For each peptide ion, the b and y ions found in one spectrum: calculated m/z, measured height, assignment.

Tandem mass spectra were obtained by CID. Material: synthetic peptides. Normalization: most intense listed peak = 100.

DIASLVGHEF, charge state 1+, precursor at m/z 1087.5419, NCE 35
[432.19,12] y3
[489.21,24] y4
[500.27,2] b5
[588.28,19] y5
[599.34,4] b6
[656.36,4] b7
[701.36,8] y6
[788.39,14] y7
[793.42,36] b8
[859.43,9] y8
[922.46,100] b9
[972.51,15] y9

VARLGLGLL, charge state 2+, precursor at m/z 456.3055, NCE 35
[132.10,4] y1
[171.11,7] b2
[245.19,7] y2
[302.21,5] y3
[305.71,1] b6^2+
[327.21,11] b3
[334.22,13] b7^2+
[390.76,100] b8^2+
[415.29,3] y4
[440.30,7] b4
[472.31,2] y5
[497.32,7] b5
[585.40,7] y6
[610.40,24] b6
[667.42,25] b7
[741.50,10] y7
[780.51,56] b8
[812.54,2] y8

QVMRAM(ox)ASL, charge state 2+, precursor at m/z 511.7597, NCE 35
[219.13,29] y2
[228.13,10] b2
[290.17,20] y3
[293.66,1] b5^2+
[359.17,16] b3
[367.18,2] b6^2+
[398.20,4] y7^2+
[402.70,11] b7^2+
[437.21,100] y4
[446.21,88] b8^2+
[447.73,2] y8^2+
[586.31,4] b5
[664.34,14] y6
[733.35,14] b6
[795.39,32] y7
[804.39,13] b7
[891.42,4] b8
[894.45,1] y8

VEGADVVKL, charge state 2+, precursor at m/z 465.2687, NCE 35
[229.12,36] b2
[229.67,4] y4^2+
[260.20,15] y2
[286.14,3] b3
[357.18,4] b4
[359.27,6] y3
[399.72,7] b8^2+
[415.73,2] y8^2+
[458.33,3] y4
[472.20,2] b5
[571.27,5] b6
[573.36,9] y5
[644.40,3] y6
[670.34,19] b7
[701.42,100] y7
[798.44,8] b8
[830.46,10] y8

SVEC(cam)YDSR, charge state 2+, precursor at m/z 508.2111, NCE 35
[175.12,40] y1
[187.11,22] b2
[262.15,18] y2
[316.15,10] b3
[377.18,24] y3
[415.16,46] y6^2+
[464.70,100] y7^2+
[476.18,40] b4
[540.24,24] y4
[639.24,8] b5
[700.27,42] y5
[754.27,12] b6
[829.31,68] y6
[841.30,50] b7

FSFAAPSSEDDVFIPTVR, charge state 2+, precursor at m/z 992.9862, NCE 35
[453.21,2] b4
[472.29,81] y4
[524.25,10] b5
[585.37,15] y5
[731.36,16] y13^2+
[732.44,20] y6
[766.88,9] y14^2+
[802.40,1] y15^2+
[831.51,4] y7
[875.94,5] y16^2+
[924.41,2] b9
[946.54,4] y8
[1039.44,1] b10
[1061.56,7] y9
[1154.46,2] b11
[1190.61,5] y10
[1253.53,8] b12
[1277.64,4] y11
[1364.67,3] y12
[1400.60,8] b13
[1461.72,100] y13
[1513.68,47] b14
[1532.76,10] y14
[1603.80,2] y15
[1810.85,2] b17

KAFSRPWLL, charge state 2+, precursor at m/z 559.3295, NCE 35
[200.14,3] b2
[245.19,3] y2
[347.21,2] b3
[437.24,7] b7^2+
[493.78,100] b8^2+
[495.28,3] y8^2+
[528.32,10] y4
[590.34,14] b5
[684.42,4] y5
[771.45,19] y6
[873.47,3] b7
[918.52,46] y7
[986.56,3] b8
[989.56,56] y8

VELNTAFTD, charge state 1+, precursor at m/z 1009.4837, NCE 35
[382.16,5] y3
[456.25,7] b4
[554.25,11] y5
[557.29,18] b5
[628.33,64] b6
[668.29,14] y6
[775.40,100] b7
[781.37,30] y7
[876.45,66] b8
[910.42,9] y8

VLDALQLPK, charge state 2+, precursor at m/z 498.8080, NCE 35
[213.16,28] b2
[244.17,17] y2
[328.19,11] b3
[357.25,17] y3
[399.22,11] b4
[485.31,17] y4
[512.31,6] b5
[598.39,17] y5
[640.37,11] b6
[669.43,11] y6
[753.45,56] b7
[784.46,100] y7
[850.50,6] b8

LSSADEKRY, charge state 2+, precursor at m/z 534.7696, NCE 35
[182.08,3] y1
[201.12,8] b2
[288.16,1] b3
[298.16,2] y4^2+
[338.18,13] y2
[355.68,8] y5^2+
[359.19,2] b4
[391.20,8] y6^2+
[434.71,86] y7^2+
[444.23,21] b8^2+
[466.28,34] y3
[474.22,10] b5
[478.23,100] y8^2+
[595.32,36] y4
[603.26,5] b6
[710.35,32] y5
[731.36,2] b7
[781.38,19] y6
[868.42,35] y7
[887.46,2] b8
[955.45,8] y8

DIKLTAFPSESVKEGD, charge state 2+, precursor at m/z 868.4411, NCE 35
[320.11,2] y3
[357.21,3] b3
[425.69,1] y8^2+
[448.20,15] y4
[470.30,14] b4
[474.22,1] y9^2+
[547.27,4] y5
[547.75,2] y10^2+
[571.34,9] b5
[583.27,1] y11^2+
[595.31,2] b11^2+
[634.30,9] y6
[642.38,15] b6
[644.84,2] b12^2+
[690.34,3] y13^2+
[708.89,3] b13^2+
[754.39,49] y14^2+
[763.35,5] y7
[773.41,28] b14^2+
[789.45,36] b7
[801.92,13] b15^2+
[810.93,100] y15^2+
[850.38,27] y8
[886.50,4] b8
[947.43,97] y9
[973.54,2] b9
[1094.50,43] y10
[1102.58,7] b10
[1165.54,22] y11
[1189.61,5] b11
[1266.58,34] y12
[1288.68,13] b12
[1379.67,16] y13
[1416.77,4] b13
[1507.76,2] y14

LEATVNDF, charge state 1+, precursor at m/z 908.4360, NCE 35
[314.17,13] b3
[395.16,13] y3
[415.22,10] b4
[494.22,21] y4
[514.29,61] b5
[595.27,28] y5
[628.33,24] b6
[666.31,42] y6
[743.36,100] b7
[795.35,11] y7

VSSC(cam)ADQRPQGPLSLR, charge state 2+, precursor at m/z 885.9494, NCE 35
[375.24,1] y3
[434.17,2] b4
[512.31,2] y9^2+
[576.34,100] y10^2+
[585.37,2] y5
[620.23,2] b6
[642.39,4] y6
[748.29,1] b7
[749.38,2] y13^2+
[770.45,1] y7
[792.90,3] y14^2+
[836.42,1] y15^2+
[867.50,37] y8
[904.39,6] b8
[1129.51,2] b10
[1151.66,3] y10
[1186.53,2] b11
[1396.66,1] b13
[1483.70,2] b14
[1596.78,3] b15